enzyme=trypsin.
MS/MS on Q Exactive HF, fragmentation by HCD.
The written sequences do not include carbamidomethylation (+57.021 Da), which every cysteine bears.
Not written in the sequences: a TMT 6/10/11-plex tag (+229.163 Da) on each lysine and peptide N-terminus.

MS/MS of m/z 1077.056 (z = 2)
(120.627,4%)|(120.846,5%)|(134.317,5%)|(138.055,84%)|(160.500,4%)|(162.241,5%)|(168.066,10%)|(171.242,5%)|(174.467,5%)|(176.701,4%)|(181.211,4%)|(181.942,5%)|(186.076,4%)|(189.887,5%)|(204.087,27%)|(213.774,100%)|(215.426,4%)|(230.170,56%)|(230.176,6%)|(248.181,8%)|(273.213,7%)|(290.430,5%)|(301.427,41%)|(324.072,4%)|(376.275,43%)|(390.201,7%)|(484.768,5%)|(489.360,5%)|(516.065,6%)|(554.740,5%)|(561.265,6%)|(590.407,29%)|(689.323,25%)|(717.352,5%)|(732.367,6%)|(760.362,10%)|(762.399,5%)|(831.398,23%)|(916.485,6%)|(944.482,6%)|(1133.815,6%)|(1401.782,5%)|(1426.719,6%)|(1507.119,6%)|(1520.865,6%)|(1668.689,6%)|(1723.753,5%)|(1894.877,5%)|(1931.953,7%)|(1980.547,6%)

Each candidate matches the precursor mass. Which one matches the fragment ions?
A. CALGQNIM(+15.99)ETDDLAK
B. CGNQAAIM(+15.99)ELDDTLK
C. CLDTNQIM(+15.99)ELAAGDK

B, peptide CGNQAAIM(+15.99)ELDDTLK.

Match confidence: very high
Interpreted peaks:
230.170  whole tag
376.275  y1+
590.407  y3+
689.323  b4+
831.398  b6+
760.362  b5+
390.201  b1+
916.485  a7+
944.482  b7+
561.265  b3+
732.367  a5+
489.360  y2+